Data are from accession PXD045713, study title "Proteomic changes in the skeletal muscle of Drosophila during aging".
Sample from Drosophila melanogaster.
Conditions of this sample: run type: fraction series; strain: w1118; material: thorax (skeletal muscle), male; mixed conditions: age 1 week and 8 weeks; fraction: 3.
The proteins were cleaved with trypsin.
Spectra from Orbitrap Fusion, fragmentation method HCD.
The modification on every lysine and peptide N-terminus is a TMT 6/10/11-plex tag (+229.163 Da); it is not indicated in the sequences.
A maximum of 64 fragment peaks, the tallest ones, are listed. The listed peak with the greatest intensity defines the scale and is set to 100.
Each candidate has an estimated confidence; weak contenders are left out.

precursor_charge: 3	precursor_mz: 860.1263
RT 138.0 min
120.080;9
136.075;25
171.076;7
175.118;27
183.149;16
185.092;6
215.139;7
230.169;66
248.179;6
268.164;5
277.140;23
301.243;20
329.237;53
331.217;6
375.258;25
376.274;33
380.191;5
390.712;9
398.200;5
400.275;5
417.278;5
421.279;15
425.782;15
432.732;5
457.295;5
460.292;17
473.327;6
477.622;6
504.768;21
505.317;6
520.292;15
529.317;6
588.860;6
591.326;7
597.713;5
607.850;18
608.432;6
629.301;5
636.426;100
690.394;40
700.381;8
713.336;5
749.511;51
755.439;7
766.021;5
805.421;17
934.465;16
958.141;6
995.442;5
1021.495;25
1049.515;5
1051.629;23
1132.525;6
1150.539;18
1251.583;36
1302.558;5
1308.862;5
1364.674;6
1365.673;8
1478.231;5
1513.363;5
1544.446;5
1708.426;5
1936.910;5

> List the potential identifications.
VPPILTSNYLTESEDVATLMR
Confidence: 0.99
Close rivals: none in contention

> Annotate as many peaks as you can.
175.12: y1; 520.29: y4; 591.33: y5; 690.39: y6; 805.42: y7; 934.47: y8; 1021.50: y9; 1150.54: y10; 1251.58: y11; 1364.67: y12; 329.24: b1; 636.43: b4; 749.51: b5; 1051.63: b8; 1132.53: y10-H2O; 301.24: a1; 608.43: a4; 215.14: LT internal; 421.28: PPIL internal; 136.08: immonium Y; 230.17: tag ion; 1365.67: y12 isotope

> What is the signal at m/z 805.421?
m/z 805.421 is due to y7, that is, the last 7 residues (DVATLMR), charge 1+.

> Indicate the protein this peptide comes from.
FI24119p1 (CG9509-RA, T1W1X8), residues 506 to 526; it is shared, with other genes numbering 2.

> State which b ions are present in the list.
b1, b4, b5 and b8.